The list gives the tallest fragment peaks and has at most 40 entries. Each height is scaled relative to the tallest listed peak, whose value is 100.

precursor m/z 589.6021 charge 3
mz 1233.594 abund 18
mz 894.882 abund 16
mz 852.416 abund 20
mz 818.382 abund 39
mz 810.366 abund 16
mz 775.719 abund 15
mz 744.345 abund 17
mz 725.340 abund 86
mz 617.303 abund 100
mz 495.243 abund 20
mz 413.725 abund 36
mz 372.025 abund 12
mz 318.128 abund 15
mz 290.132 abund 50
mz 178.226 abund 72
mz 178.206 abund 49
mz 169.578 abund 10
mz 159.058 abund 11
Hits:
  MWSEPFHSK(+114.04)SSSSR (very likely, 90%)
Modified residues: a diglycine remnant of ubiquitin on K9
Chemical formula: C75H111N23O25S
Calculated mass: 1765.7842 Da
Mass error: +0.1 ppm
Explained intensity: 58%
Cleavages seen: 5 of 13
Source protein: Signal peptide peptidase-like 3 (SPPL3, Q8TCT6)
Location: 367-380
Observed mass: 1765.784 Da
Stretches of unproven order: S3-E4, P5-F6, S8-R14
Fragment ions: {"290.13": "a2", "318.13": "b2", "495.24": "y8^2", "617.30": "y10^2", "725.34": "y12^2", "818.38": "y13^2", "852.42": "y7", "1233.59": "y10"}

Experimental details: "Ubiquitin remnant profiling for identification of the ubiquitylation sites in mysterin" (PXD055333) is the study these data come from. The sample comes from Homo sapiens. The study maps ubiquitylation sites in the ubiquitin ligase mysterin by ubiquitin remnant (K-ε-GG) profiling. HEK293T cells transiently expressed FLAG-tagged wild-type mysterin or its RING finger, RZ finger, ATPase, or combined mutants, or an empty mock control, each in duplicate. Experimental condition: strain: HEK293T; material: cells; extract: K-ε-GG ubiquitin remnant peptide enrichment. Digestion was done with trypsin. Mass spectrometer Orbitrap Fusion Lumos, fragmentation HCD.